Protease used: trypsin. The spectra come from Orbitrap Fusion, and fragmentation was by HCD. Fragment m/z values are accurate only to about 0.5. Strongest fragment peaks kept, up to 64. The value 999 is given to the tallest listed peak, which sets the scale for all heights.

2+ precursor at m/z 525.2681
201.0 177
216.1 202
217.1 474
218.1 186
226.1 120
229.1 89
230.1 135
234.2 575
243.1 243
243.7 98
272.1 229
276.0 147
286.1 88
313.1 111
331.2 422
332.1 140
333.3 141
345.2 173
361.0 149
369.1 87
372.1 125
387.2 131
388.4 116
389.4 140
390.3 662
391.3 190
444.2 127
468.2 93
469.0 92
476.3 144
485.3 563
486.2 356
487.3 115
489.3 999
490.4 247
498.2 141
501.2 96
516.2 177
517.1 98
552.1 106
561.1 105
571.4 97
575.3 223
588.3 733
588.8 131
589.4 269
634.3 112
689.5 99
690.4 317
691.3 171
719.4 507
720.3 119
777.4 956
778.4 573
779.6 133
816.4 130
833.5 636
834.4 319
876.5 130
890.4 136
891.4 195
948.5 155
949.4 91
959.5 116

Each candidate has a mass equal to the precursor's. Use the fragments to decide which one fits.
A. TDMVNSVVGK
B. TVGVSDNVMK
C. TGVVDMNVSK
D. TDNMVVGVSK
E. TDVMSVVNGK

D = TDNMVVGVSK.

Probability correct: 0.99
Peak annotations: y2-H2O (216.1), b2 (217.1), y2 (234.2), b3-H2O (313.1), b3 (331.2), y3 (333.3), y4 (390.3), y4 M+1 (391.3), b4-H2O (444.2), y5 (489.3), y5 M+1 (490.4), p-H2O^2 (516.2), y6-NH3 (571.4), y6 (588.3), y7 (719.4), y7 M+1 (720.3), b8 (816.4), y8 (833.5), y8 M+1 (834.4), y9 (948.5), y9 M+1 (949.4)